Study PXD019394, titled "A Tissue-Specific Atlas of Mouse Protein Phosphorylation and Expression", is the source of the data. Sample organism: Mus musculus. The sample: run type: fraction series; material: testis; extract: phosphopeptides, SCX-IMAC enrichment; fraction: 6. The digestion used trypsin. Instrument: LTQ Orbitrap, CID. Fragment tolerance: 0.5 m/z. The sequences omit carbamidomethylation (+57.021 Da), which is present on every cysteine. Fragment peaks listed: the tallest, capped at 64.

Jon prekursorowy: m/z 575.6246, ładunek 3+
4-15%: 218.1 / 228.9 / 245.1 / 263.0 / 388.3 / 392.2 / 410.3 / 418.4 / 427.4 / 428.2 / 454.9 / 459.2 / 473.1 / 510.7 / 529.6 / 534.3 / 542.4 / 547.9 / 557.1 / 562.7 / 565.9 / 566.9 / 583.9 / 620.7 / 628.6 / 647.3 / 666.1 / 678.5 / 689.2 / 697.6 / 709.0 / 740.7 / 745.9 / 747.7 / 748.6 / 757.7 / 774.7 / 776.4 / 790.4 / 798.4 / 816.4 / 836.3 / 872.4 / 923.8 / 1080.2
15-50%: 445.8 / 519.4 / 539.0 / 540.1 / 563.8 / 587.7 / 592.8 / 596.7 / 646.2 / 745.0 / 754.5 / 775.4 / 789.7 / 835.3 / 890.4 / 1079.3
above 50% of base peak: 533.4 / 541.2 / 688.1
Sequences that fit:
- APCVLFFDELDSIAK - 99%
Mods: only the fixed ones | Theoretical neutral mass: 1723.8491 Da | Matched intensity: 72% | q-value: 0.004 | Protein match: Transitional endoplasmic reticulum ATPase (Vcp, Q01853) | Species: Mus musculus | Order not shown by the fragments: A1-V4, D11-S12
Explained peaks:
ion	m/z
y2	218.1
y7²⁺	388.3
b7²⁺ or y4	418.4
b4	428.2
y8²⁺	445.8
y9²⁺	519.4
y5	533.4
y5 13C	534.3
b9²⁺	540.1
b5	541.2
b5 13C	542.4
b10-H2O²⁺	587.7
y10²⁺	592.8
b10²⁺	596.7
y6	646.2
y6 13C	647.3
b6	688.1
b6 13C	689.2
b12²⁺	697.6
b13²⁺	754.5
y7	775.4
y7 13C	776.4
b14²⁺	789.7
b7	835.3
b7 13C	836.3
y8-H2O	872.4
y8	890.4
b9	1079.3
b9 13C	1080.2